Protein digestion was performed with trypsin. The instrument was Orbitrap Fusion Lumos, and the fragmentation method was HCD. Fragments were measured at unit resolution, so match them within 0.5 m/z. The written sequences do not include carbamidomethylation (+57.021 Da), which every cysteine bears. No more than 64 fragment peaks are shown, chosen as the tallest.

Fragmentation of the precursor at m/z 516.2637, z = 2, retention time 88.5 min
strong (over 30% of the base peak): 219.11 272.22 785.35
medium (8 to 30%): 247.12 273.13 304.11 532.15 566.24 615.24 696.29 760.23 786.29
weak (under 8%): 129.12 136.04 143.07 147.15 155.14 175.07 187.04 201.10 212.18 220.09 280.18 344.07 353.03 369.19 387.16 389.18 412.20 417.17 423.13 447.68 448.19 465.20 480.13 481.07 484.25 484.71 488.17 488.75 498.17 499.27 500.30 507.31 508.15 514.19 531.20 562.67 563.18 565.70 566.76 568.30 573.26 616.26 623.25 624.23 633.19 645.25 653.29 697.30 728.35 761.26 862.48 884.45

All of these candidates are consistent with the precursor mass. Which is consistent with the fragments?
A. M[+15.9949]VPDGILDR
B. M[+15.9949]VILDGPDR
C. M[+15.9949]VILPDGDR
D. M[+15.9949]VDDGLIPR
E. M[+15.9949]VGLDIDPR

Best fit: E

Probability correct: 99%
Matched peaks: {"175.07": "y1", "219.11": "a2", "247.12": "b2", "272.22": "y2", "304.11": "b3", "369.19": "y3-H2O", "387.16": "y3", "389.18": "a4", "417.17": "b4", "500.30": "y4", "514.19": "b5-H2O", "532.15": "b5", "615.24": "y5", "616.26": "y5+i", "645.25": "b6", "728.35": "y6", "760.23": "b7", "761.26": "b7+i", "785.35": "y7", "786.29": "y7+i", "884.45": "y8"}